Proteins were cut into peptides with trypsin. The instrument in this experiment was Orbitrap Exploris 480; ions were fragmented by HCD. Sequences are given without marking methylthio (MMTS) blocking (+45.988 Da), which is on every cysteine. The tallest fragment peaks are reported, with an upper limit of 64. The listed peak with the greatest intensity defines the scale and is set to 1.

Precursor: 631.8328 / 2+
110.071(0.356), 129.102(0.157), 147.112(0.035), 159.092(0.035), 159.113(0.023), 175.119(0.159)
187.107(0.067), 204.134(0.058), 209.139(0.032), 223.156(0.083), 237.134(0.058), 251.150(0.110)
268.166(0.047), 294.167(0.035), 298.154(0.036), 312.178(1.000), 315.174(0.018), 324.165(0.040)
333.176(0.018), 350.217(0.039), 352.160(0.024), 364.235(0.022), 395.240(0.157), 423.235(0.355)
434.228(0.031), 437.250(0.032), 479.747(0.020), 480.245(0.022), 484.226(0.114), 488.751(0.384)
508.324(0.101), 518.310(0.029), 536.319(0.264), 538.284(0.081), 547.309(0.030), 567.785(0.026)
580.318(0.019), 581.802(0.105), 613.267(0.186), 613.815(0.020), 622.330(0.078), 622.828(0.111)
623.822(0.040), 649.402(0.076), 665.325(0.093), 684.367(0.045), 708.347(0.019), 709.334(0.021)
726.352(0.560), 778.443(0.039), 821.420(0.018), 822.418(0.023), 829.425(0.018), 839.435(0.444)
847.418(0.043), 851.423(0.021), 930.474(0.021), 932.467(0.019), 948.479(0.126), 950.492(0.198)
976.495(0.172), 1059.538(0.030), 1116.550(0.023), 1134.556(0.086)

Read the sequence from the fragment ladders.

The 2+ precursor ion, m/z 631.8328, has neutral mass 1261.651 Da.

Series: y; read from: C-terminus; start: water plus a proton (19.018):
y1 147.112: +128.094 = K
y2 204.134: +57.022 = G
y3 333.176: +129.042 = E
y4 434.228: +101.052 = T
y5 547.309: +113.081 = L/I
y6 684.367: +137.058 = H
y7 847.418: +163.051 = Y
y8 948.479: +101.061 = T
y9 1134.556: +186.077 = W
Remaining mass between the last y ion and MH+: 128.10 = K

The b-ion series, read from the N-terminus, with a start of 1.007 (one proton):
b? 829.425: +828.418 = a stretch of undetermined residues
b? 930.474: +101.049 = T
b? 1116.550: +186.076 = possibly W, or A + D, or E + G
End of the b ladder to MH+ - H2O: 128.10 = K

matched_peptide = KWTYHLTEGK; calculated_mass = 1261.646 Da. Note that the steps do not separate L from I.

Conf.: almost certain
Peak assignments:
110.071: Imm-H
129.102: y1-H2O
948.479: y8
622.828: precursor-H2O²⁺
1134.556: y9
187.107: y2-NH3
204.134: y2
684.367: y6
847.418: y7
298.154: b2-NH3
159.092: Imm-W
147.112: y1
434.228: y4
1059.538: b8
547.309: y5
567.785: y9²⁺
1116.550: b9
930.474: b7
829.425: b6
333.176: y3